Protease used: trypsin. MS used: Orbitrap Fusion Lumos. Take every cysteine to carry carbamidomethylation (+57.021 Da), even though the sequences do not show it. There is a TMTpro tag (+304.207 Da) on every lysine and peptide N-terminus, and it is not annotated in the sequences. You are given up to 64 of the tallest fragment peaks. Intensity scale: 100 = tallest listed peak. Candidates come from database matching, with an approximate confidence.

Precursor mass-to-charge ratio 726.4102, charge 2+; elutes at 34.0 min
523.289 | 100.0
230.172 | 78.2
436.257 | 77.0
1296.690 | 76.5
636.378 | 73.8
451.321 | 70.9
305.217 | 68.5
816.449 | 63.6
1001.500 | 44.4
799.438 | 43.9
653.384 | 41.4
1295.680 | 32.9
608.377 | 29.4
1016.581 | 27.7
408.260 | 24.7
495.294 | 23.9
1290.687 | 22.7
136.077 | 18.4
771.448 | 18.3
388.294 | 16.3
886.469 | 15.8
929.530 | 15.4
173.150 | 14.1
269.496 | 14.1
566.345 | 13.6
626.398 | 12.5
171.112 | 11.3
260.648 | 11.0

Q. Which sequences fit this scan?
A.
#1 MSIYSDK (almost certain, 99%)

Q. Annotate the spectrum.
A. 523.289 b2, 436.257 b1, 636.378 b3, 451.321 y1, 305.217 tag ion, 816.449 y4, 1001.500 b6, 799.438 b4, 653.384 y3, 608.377 a3, 408.260 a1, 495.294 a2, 136.077 Y immonium, 771.448 a4, 886.469 b5, 929.530 y5, 566.345 y2

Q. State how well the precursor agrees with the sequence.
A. m/z (calc) = 726.4066; error = +4.9 ppm.

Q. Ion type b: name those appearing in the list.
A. b1, b2, b3, b4, b5 and b6.

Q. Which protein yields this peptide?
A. Glutamate receptor ionotropic, NMDA 1 (Grin1, P35438), residues 125 to 131.

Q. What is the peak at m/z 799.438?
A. That's b4 at m/z 799.438, in other words the first 4 residues (MSIY), charge 1+.